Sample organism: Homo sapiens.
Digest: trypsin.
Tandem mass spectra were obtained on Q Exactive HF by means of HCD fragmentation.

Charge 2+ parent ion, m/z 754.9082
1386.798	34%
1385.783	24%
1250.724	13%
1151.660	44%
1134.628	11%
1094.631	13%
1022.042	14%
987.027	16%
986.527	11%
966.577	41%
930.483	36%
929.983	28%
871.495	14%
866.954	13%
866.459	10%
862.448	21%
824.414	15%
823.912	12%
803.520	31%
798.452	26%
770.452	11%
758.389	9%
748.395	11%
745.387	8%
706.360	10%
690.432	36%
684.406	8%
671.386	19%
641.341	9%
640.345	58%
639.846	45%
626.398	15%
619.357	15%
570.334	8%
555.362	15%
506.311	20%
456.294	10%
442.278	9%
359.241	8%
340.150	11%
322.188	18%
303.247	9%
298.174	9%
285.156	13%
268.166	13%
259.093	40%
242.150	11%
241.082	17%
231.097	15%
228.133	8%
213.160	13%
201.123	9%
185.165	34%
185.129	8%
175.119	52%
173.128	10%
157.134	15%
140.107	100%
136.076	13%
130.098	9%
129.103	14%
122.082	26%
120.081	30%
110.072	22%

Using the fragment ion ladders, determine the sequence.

Converting the precursor at m/z 754.9082 (2+) to neutral mass gives 1507.802 Da.

The y ladder begins at 19.018 (water plus a proton) and is read from the C-terminus:
y1 175.119: +156.101 = R
y2 322.188: +147.069 = F
y 506.311: +184.123 = possibly A + L/I (order not shown)
y 690.432: +184.121 = possibly A + L/I (order not shown)
y 803.520: +113.088 = L/I
y 966.577: +163.057 = Y
y 1094.631: +128.054 = Q
y 1151.660: +57.029 = G
y 1250.724: +99.064 = V
Delta mass, final y ion to intact peptide (MH+): 258.09 = a mass that would fit E + E

Combined: [gap 258.09]VGQYL[gap 184.121][gap 184.123]FR. These steps give only the mass of each gap. Mass does not tell L from I, so L stands for either.

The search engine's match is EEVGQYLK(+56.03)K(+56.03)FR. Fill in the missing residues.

The gap of 258.09 is EE, calculated 258.085.
The gap of 184.121 is K(+56.03), calculated 184.121.
The gap of 184.123 is K(+56.03), calculated 184.121.
The whole peptide comes to 1507.803 Da, against 1507.802 measured.

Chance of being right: 90%
Peak identities: 120.081 = immonium F, 136.076 = immonium Y, 175.119 = y1, 231.097 = a2, 241.082 = b2-H2O, 259.093 = b2, 285.156 = internal-VGQ, 322.188 = y2, 340.150 = b3-H2O, 506.311 = y3, 690.432 = y4, 803.520 = y5, 966.577 = y6, 1094.631 = y7, 1134.628 = y8-NH3, 1151.660 = y8, 1250.724 = y9